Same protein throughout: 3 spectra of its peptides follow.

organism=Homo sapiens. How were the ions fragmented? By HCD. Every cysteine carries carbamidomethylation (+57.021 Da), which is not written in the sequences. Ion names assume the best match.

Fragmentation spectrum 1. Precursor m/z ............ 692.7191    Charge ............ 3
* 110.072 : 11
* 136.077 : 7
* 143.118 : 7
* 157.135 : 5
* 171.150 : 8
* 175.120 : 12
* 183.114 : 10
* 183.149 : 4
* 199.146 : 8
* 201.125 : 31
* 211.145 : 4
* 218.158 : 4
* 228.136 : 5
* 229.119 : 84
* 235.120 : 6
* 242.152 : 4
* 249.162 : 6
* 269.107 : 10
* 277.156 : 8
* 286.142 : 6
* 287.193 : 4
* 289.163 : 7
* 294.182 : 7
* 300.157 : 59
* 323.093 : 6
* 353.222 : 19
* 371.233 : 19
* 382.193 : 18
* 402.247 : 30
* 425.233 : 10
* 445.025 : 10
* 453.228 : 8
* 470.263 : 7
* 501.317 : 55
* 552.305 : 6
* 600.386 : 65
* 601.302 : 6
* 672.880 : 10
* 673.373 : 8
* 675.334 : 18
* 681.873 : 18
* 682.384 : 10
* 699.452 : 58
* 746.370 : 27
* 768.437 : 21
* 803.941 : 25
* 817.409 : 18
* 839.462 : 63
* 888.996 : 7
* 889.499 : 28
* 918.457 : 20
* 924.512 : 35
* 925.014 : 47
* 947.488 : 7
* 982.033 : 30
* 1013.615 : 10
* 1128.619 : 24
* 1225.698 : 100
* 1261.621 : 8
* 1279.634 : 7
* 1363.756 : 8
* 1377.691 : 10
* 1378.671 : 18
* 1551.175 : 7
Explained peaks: y1 +R (175.120) | y2 +N (289.163) | y3 +L (402.247) | y4 +V (501.317) | y5 +V (600.386) | y6 +V (699.452) | y10 (1013.615) | y12 +PD (1225.698) | y15(2+) +LMH (803.941) | y16(2+) +A (839.462) | y17(2+) +V (888.996) | y18(2+) +A (924.512) | y19(2+) +D (982.033) | b2 +LD (229.119) | b3 +A (300.157) | b5 +VA (470.263) | b14 (1377.691) | y13-H2O(2+) (672.880) | y13-NH3(2+) (673.373) | a2 (201.125) | internal-VV-CO (171.150) | internal-VV (199.146) | internal-LN (228.136) | internal-HP (235.120) | internal-AVA (242.152) | internal-MH (269.107) | internal-DAV (286.142) | internal-LMH (382.193) | internal-ALMH (453.228) | H immonium (110.072) | y18(2+) 13C (925.014)
Sequences that fit:
1. LDAVALMHPDGSAVVVVLNR | confident

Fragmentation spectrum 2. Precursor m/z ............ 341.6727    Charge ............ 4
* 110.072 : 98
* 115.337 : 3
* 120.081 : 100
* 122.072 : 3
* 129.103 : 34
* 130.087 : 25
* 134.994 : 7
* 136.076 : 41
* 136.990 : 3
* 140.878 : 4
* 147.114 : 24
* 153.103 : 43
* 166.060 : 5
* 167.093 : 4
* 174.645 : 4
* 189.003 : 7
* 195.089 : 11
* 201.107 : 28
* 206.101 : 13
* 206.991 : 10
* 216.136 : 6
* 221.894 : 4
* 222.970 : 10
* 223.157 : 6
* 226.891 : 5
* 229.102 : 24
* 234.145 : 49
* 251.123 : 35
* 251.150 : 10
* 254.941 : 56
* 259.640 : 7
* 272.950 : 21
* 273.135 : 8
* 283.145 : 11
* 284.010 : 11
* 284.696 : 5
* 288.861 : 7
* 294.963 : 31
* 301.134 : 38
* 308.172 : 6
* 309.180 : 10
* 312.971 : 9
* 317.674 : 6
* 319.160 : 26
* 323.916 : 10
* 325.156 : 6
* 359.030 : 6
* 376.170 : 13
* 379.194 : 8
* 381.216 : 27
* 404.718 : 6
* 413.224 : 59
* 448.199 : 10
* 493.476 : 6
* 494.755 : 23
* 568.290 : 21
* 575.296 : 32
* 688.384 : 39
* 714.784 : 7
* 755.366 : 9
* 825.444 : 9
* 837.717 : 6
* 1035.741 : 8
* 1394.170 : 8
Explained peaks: y1 +K (147.114) | y2 +S (234.145) | y3 +F (381.216) | y4(2+) +H (259.640) | y5 +G (575.296) | y6 +L (688.384) | y7 +H (825.444) | y7(2+) (413.224) | y8(2+) +Y (494.755) | y9(2+) +F (568.290) | y9(3+) (379.194) | b2 +PM (229.102) | b3 +F (376.170) | y1-H2O (129.103) | y1-NH3 (130.087) | y2-H2O (216.136) | a2 (201.107) | internal-GH-CO (167.093) | internal-GH (195.089) | internal-HL-CO (223.157) | internal-HL (251.150) | internal-HLG (308.172) | internal-FYH (448.199) | H immonium (110.072) | F immonium (120.081) | Y immonium (136.076)
Sequences that fit:
1. PMFYHLGHFSK | confident

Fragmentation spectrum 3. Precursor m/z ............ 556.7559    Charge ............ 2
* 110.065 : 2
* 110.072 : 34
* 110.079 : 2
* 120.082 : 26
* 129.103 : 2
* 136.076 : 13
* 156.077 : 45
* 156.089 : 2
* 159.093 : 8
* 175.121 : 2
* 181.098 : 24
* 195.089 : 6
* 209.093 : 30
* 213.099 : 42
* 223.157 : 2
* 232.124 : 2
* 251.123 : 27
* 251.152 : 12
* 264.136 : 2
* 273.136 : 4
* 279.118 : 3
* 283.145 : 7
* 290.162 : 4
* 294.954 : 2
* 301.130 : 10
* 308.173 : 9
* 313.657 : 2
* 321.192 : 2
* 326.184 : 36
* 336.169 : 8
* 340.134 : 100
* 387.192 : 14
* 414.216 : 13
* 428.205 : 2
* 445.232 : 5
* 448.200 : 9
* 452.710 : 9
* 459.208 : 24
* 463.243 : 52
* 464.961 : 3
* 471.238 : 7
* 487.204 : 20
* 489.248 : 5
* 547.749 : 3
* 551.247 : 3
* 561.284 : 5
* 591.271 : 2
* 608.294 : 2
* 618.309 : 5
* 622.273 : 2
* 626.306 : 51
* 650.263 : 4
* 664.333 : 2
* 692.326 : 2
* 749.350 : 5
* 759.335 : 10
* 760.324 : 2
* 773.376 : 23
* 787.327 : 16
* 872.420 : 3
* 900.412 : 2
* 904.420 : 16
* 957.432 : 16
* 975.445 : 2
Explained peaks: y1 +H (156.077) | y2 +G (213.099) | y3 +L (326.184) | y4 +H (463.243) | y4(2+) (232.124) | y5 +Y (626.306) | y5(2+) (313.657) | y6 +F (773.376) | y6(2+) (387.192) | y7 +M (904.420) | y7(2+) (452.710) | b2 +[Gln->pyro-Glu]-QP (209.093) | b3 +M (340.134) | b4 +F (487.204) | b5 +Y (650.263) | b6 +H (787.327) | b7 +L (900.412) | b8 +G (957.432) | y2-H2O (195.089) | y3-H2O (308.173) | y4-H2O (445.232) | a2 (181.098) | a4 (459.208) | a5 (622.273) | a6 (759.335) | a7 (872.420) | prec-H2O(2+) (547.749) | internal-HL-CO (223.157) | internal-MF-CO (251.123) | internal-HL (251.152) | internal-YH-CO (273.136) | internal-MF (279.118) | internal-YH (301.130) | internal-YHL (414.216) | internal-FYH (448.200) | internal-YHLG (471.238) | internal-FYHL (561.284) | H immonium (110.072) | F immonium (120.082) | Y immonium (136.076)
Sequences that fit:
1. [Gln->pyro-Glu]-QPMFYHLGH | confident

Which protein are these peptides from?
Lysosomal acid glucosylceramidase (GBA1, P04062).

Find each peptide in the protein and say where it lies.
QPMFYHLGH (453-461), PMFYHLGHFSK (454-464), LDAVALMHPDGSAVVVVLNR (483-502).

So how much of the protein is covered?
Residues covered: 32; residues in the protein: 536; coverage: 6%.